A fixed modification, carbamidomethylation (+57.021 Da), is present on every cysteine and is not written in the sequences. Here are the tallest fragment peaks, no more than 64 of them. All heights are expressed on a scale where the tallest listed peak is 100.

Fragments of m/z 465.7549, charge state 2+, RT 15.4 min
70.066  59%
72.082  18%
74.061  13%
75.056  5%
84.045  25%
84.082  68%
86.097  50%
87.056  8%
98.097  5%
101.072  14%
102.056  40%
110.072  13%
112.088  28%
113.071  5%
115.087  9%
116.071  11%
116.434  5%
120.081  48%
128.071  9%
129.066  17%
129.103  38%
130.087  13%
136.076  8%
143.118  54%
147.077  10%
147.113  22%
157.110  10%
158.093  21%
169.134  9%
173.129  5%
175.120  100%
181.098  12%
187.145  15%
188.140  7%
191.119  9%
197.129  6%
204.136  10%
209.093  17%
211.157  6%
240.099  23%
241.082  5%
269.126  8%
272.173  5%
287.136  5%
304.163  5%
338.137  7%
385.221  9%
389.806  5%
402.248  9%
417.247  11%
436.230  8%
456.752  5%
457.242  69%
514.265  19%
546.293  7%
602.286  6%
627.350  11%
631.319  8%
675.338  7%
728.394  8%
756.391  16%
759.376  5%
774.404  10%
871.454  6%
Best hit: RVEELER
Estimated probability: 98%
Formula: C38H67N13O14; Calculated mass: 929.4930 Da; Matched intensity: 43%; Backbone bonds with an ion: 6 of 6; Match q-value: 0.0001
Assignments: 175.120 is y1, 304.163 is y2, 417.247 is y3, 546.293 is y4, 675.338 is y5, 774.404 is y6, 385.221 is b3, 514.265 is b4, 627.350 is b5, 756.391 is b6, 157.110 is y1-H2O, 158.093 is y1-NH3, 287.136 is y2-NH3, 728.394 is a6, 456.752 is precursor-H2O++, 457.242 is precursor-NH3++, 72.082 is Imm-V, 84.045 is Imm-E-H2O, 86.097 is Imm-L/I, 102.056 is Imm-E, 112.088 is Imm-R-NH3

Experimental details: Sample source (organism): Homo sapiens. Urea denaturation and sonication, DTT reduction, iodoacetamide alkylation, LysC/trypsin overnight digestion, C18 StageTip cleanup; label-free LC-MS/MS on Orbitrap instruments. Sample conditions: time: 7 h; method: label-free. Cleaved with trypsin. Fragmentation by HCD.